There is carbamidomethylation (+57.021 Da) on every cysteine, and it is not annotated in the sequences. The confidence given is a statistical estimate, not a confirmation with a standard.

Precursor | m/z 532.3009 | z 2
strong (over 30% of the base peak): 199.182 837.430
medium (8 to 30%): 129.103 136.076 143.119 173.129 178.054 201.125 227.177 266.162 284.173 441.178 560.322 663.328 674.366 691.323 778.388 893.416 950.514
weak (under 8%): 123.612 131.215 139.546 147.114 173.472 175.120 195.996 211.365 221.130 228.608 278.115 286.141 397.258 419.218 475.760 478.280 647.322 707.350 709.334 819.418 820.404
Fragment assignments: 147.114 is y1 +K | 284.173 is y2 +H | 397.258 is y3 +L | 560.322 is y4 +Y | 674.366 is y5 +N | 837.430 is y6 +Y | 419.218 is y6^2+ | 950.514 is y7 +I | 475.760 is y7^2+ | 227.177 is b2 +II | 129.103 is y1-H2O | 266.162 is y2-H2O | 820.404 is y6-NH3 | 199.182 is a2 | 278.115 is internal-YN | 441.178 is internal-YNY | 136.076 is immonium Y
Putative IDs:
#1 IIYNYLHK, 0.99
PTMs: none | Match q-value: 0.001 | Organism: Kuenenia stuttgartiensis | Order not shown by the fragments: none

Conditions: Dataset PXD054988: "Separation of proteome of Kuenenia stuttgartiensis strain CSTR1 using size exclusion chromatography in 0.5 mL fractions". The sample analysed here came from Candidatus Kuenenia stuttgartensis. Experimental condition: run type: fraction series; strain: CSTR1; material: cell extract; extract: size exclusion fraction F18 (0.5 mL); fraction: F18. The peptides result from digestion with trypsin. The spectra come from Orbitrap Fusion, and fragmentation was by HCD.